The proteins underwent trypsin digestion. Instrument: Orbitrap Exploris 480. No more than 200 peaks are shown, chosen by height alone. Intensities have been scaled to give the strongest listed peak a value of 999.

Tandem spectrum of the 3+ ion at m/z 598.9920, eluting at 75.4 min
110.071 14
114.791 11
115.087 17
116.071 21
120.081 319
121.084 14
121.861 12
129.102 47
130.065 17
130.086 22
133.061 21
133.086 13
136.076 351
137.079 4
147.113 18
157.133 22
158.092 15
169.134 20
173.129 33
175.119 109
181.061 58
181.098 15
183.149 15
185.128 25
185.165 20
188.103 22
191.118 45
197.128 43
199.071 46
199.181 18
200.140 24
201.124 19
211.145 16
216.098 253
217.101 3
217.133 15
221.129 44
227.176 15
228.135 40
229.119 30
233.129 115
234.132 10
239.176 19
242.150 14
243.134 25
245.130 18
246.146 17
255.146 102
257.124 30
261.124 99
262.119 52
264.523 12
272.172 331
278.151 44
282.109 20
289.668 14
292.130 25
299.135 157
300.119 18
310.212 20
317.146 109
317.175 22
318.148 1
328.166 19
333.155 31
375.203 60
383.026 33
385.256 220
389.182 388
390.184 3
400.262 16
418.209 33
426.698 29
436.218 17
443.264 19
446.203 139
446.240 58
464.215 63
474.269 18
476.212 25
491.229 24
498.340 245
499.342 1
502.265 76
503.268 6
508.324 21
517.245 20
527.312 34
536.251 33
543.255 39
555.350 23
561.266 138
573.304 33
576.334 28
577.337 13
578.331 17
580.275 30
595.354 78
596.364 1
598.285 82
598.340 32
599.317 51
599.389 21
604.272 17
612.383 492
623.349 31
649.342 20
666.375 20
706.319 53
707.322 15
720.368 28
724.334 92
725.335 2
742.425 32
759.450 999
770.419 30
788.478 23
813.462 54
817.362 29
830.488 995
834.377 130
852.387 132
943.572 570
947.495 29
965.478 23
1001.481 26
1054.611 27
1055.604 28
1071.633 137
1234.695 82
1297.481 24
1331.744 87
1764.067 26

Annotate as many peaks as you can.
y(1) +R = 175.119, y(2) +P = 272.172, y(3) +I = 385.256, y(4) +L = 498.340, y(5) +N = 612.383, y(6) +F = 759.450, y(7) +A = 830.488, y(8) +I = 943.572, y(9) +Q = 1071.633, y(10) +Y = 1234.695, y(11) +P = 1331.744, y(11)^2 = 666.375, b(2) +SQ = 216.098, b(3) +T = 317.146, b(4) +F = 464.215, b(5) +P = 561.266, b(6) +Y = 724.334, b(7) +Q = 852.387, b(8) +I = 965.478, y(1)-NH3 = 158.092, y(2)-NH3 = 255.146, y(5)-NH3 = 595.354, y(6)-NH3 = 742.425, y(7)-NH3 = 813.462, y(9)-NH3 = 1054.611, b(2)-NH3 = 199.071, b(3)-H2O = 299.135, b(3)-NH3 = 300.119, b(4)-H2O = 446.203, b(5)-H2O = 543.255, b(6)-H2O = 706.319, b(7)-H2O = 834.377, a(2) = 188.103, a(4) = 436.218, internal IA-CO = 157.133, internal IP-CO = 183.149, internal IA = 185.128, internal LI-CO = 199.181, internal NL-CO = 200.140, internal IP = 211.145, internal FP-CO = 217.133, internal LI = 227.176, internal NL = 228.135, internal PY-CO = 233.129, internal QI = 242.150, internal FP = 245.130, internal PY = 261.124, internal FN = 262.119, internal YQ = 292.130, internal AFN = 333.155, internal FNL = 375.203, internal PYQ = 389.182, internal IAFN = 446.240, internal PYQI = 502.265, internal FPYQ = 536.251, internal PYQIA = 573.304, internal PYQIAF = 720.368, imm F = 120.081, imm Y = 136.076, imm F isotope = 121.084, imm Y isotope = 137.079, b(2) isotope = 217.101, internal PY-CO isotope = 234.132, b(3) isotope = 318.148, internal PYQ isotope = 390.184, y(4) isotope = 499.342, internal PYQI isotope = 503.268, b(6)-H2O isotope = 707.322, b(6) isotope = 725.335

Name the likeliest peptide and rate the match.
SQTFPYQIAFNLIPR (very strong, 99%)

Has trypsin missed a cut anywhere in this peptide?
No missed sites.

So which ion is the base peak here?
The peak at m/z 759.450 comes from y(6), that is, the last 6 residues (FNLIPR), charge 1+.

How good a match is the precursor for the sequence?
m/z calculated: 598.9894. Resulting error: +4.3 ppm.

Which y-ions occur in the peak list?
y1, y2, y3, y4, y5, y6, y7, y8, y9, y10 and y11.